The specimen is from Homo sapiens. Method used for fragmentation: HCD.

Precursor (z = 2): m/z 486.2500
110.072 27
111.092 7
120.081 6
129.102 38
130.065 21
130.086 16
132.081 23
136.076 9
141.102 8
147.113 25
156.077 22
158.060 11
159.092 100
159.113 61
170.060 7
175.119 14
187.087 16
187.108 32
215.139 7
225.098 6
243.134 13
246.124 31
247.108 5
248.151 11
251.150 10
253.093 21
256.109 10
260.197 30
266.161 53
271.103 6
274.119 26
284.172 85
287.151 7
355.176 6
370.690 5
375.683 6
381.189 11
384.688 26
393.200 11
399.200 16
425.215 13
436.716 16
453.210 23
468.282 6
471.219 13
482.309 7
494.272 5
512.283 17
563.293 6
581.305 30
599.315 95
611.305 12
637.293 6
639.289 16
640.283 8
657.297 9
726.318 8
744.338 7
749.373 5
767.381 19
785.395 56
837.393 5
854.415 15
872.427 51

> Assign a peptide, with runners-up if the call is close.
VSWSLDHK
Match probability: 99%
Lower-ranked matches: none

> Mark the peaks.
mz,ion
110.072,imm H
129.102,y1-18
130.086,y1-17
147.113,y1
159.092,imm W
159.113,a2
187.108,b2
225.098,internal-DH-28
246.124,internal-SW-28
253.093,internal-DH
256.109,internal-SW-18
266.161,y2-18
274.119,internal-SW
284.172,y2
355.176,b3-18
381.189,y3-18
384.688,y6-17^2+
393.200,y6^2+
399.200,y3
436.716,y7^2+
453.210,internal-SLDH
494.272,y4-18
512.283,y4
581.305,y5-18
599.315,y5
767.381,y6-18
785.395,y6
854.415,y7-18
872.427,y7

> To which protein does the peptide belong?
Translocon-associated protein subunit delta (SSR4, P51571), residues 88 to 95.

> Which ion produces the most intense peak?
m/z 159.092, ion imm W, the immonium ion of tryptophan.